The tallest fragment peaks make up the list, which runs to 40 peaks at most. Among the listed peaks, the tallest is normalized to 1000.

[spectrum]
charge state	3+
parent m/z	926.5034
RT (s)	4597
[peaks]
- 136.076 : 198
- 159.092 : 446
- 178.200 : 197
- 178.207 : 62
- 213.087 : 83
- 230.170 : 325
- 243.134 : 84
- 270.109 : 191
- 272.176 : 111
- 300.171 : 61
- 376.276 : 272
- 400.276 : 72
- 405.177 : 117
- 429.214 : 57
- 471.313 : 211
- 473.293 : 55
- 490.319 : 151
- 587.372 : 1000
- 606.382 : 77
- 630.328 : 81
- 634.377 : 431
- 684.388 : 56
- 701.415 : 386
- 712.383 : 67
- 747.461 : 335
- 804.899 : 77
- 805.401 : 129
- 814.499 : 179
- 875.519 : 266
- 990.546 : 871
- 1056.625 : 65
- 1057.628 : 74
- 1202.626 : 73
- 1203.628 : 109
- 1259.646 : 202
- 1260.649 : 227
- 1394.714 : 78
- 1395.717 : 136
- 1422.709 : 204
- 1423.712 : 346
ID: no reliable match

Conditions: The analysed material came from Mus musculus. The sample: run type: fraction series; material: liver; genotype: Hlcs floxed; time: 24 h fasted; tmt mix: eGFP-injected control and iCre-injected Hlcs liver knockout; fraction: 10. Enzyme: trypsin. Mass spectrometer Orbitrap Fusion Lumos, fragmentation HCD.